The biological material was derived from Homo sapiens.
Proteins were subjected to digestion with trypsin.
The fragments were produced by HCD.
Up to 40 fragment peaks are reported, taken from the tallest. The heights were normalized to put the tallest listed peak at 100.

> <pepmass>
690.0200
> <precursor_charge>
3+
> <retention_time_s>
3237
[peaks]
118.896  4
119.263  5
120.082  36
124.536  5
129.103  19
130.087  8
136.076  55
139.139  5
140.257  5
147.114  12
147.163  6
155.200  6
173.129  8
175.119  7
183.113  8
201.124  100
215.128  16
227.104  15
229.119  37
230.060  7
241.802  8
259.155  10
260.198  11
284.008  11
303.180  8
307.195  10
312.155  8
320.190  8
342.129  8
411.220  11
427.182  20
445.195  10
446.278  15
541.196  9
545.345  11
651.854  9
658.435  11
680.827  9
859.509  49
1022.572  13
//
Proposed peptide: DLESIDPEFYNSIVWIK
Reliability: probable, 90%
Chemical formula: C97H142N20O30
Calculated mass: 2067.0201 Da
Precursor error: +8.7 ppm
Explained intensity: 73%
Backbone bonds with an ion: 9 of 16
Protein's organism: Homo sapiens
Observed mass: 2067.038 Da
Fragment ions: Imm-F = 120.08, y1-H2O = 129.10, y1-NH3 = 130.09, Imm-Y = 136.08, y1 = 147.11, a2 = 201.12, y3-NH3^2 = 215.13, internal-PE = 227.10, b2 = 229.12, y2 = 260.20, internal-DPE = 342.13, b4-H2O = 427.18, b4 = 445.20, y3 = 446.28, y4 = 545.35, y5 = 658.44, y7 = 859.51, y8 = 1022.57